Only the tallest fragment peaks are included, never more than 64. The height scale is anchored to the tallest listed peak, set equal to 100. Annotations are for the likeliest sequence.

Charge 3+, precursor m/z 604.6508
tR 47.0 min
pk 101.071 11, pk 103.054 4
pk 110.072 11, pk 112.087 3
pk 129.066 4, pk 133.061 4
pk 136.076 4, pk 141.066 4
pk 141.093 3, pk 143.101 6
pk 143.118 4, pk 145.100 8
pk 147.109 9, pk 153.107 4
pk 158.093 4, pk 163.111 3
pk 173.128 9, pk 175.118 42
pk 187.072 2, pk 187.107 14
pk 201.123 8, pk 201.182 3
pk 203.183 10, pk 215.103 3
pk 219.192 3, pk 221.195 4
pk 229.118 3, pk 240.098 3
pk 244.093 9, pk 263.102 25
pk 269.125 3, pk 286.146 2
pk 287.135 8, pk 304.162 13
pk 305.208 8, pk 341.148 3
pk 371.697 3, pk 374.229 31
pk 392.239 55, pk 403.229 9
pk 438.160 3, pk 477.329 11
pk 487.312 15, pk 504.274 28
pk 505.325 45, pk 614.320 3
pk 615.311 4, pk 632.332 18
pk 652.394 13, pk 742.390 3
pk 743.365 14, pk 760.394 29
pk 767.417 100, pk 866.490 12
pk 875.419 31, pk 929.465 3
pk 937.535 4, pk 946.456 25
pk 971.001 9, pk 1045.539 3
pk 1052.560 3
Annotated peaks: {"immonium Q": 101.071, "immonium R-NH3": 112.087, "y1-NH3+": 158.093, "int. TV-CO": 173.128, "y1+": 175.118, "int. AD": 187.072, "int. DV-CO": 187.107, "int. TV": 201.123, "int. DV": 215.103, "int. VE": 229.118, "int. DQ": 244.093, "int. FD": 263.102, "y2-H2O+": 286.146, "y2-NH3+": 287.135, "y2+": 304.162, "y6-H2O++": 371.697, "b1+": 392.239, "y3+": 403.229, "a2+": 477.329, "b2-H2O+": 487.312, "y4+": 504.274, "b2+": 505.325, "y5-H2O+": 614.320, "y5-NH3+": 615.311, "y5+": 632.332, "b3+": 652.394, "y6-H2O+": 742.390, "y6-NH3+": 743.365, "y6+": 760.394, "b4+": 767.417, "b5+": 866.490, "y7+": 875.419, "b6+": 937.535, "y8+": 946.456, "y9+": 1045.539, "b7+": 1052.560}
Candidate: (itraq8)-SIFDVADQQTVER [confident]
Theoretical neutral mass: 1810.9368 Da; Bond coverage: 12 of 12; Peptide ends: one end was not made by the enzyme; Residues the ladder does not order: none

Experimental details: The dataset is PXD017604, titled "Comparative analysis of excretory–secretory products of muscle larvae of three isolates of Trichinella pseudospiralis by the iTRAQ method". The sample originates from Trichinella pseudospiralis. Proteolysis: trypsin. Mass spectrometer used: Q Exactive.